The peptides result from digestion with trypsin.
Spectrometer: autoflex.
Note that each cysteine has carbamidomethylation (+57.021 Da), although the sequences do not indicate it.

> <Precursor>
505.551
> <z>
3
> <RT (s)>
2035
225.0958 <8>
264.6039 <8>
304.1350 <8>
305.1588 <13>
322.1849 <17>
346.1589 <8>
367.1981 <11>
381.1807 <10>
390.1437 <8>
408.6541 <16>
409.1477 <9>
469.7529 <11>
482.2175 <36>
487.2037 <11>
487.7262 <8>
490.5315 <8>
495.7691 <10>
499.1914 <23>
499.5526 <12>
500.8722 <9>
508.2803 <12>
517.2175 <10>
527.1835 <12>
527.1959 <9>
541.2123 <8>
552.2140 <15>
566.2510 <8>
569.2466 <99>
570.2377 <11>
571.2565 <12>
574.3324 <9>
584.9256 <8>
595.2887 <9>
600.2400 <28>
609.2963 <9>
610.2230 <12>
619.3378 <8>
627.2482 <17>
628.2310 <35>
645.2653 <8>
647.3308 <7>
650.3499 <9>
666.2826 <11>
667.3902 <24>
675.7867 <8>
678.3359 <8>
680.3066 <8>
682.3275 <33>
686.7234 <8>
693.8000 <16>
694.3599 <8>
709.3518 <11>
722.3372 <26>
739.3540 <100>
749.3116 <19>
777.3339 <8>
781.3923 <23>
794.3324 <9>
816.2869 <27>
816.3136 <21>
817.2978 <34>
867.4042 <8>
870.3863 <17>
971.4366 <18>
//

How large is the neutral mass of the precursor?
Evaluating 3 × (m/z − 1.00728) gives 1513.631 Da.

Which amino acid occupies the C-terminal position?
R, that is, arginine.

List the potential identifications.
QYDHTMGLSCFR - confident, 99%

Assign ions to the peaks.
305.1588 = y2-NH3 | 322.1849 = y2 | 408.6541 = b7-NH3^2+ | 482.2175 = y3 | 499.5526 = p-H2O^3+ | 517.2175 = b9^2+ | 527.1835 = b4-NH3 | 552.2140 = y4-NH3 | 569.2466 = y4 | 627.2482 = b5-H2O | 628.2310 = b5-NH3 | 645.2653 = b5 | 682.3275 = y5 | 693.8000 = y11^2+ | 722.3372 = y6-NH3 | 739.3540 = y6 | 816.2869 = b7-NH3 | 870.3863 = y7 | 971.4366 = y8

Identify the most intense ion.
That's y6 at m/z 739.3540, in other words the last 6 residues (GLSCFR), charge 1+.

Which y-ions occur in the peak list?
y2, y3, y4, y5, y6, y7, y8 and y11.

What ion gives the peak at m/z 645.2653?
Ion: b5. m/z: 645.2653. Corresponds to the first 5 residues (QYDHT), charge 1+.

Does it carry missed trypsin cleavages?
Count: 0.